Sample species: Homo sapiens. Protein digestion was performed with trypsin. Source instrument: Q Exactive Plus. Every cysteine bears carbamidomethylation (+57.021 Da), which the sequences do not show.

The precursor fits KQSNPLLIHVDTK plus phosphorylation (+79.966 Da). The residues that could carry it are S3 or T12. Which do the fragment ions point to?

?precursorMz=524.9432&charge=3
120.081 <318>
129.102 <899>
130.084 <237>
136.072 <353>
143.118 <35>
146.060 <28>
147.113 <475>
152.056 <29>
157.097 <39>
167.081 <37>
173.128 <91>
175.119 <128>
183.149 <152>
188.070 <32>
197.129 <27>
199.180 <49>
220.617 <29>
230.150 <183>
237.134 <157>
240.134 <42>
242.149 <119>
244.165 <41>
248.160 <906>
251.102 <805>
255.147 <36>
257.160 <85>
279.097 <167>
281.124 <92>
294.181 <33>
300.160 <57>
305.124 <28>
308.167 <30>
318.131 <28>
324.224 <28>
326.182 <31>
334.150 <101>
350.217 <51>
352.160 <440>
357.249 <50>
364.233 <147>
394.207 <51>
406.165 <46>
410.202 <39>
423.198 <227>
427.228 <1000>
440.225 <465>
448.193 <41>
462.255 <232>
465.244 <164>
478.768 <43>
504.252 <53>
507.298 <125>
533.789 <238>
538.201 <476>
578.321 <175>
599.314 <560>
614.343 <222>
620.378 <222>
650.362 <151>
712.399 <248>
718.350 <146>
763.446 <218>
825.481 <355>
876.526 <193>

It is S3, and not T12, that fits y(2) at 248.160, b(4) at 538.201 and y(5) at 599.314. The peptide is KQS[+79.9663]NPLLIHVDTK, with the modification on S3.

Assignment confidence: 0.99
Peak identities: y(1) at 147.113, y(2) at 248.160, y(4) at 462.255, y(5) at 599.314, y(5)^2+ at 300.160, y(6) at 712.399, y(7) at 825.481, b(2) at 257.160, b(4) at 538.201, b(5)^2+ at 318.131, y(1)-H2O at 129.102, y(1)-NH3 at 130.084, y(2)-H2O at 230.150, b(2)-NH3 at 240.134, b(2)-H2O^2+ at 120.081, b(3)-H3PO4 at 326.182, b(4)-H3PO4 at 440.225, b(4)-H3PO4^2+ at 220.617, b(6)-H3PO4 at 650.362, b(7)-H3PO4 at 763.446, b(8)-H3PO4 at 876.526, b(9)-H3PO4^2+ at 507.298, b(11)-H3PO4^2+ at 614.343, internal HV at 237.134, internal IHV at 350.217, internal HVD at 352.160, internal LIH at 364.233, internal IHVD at 465.244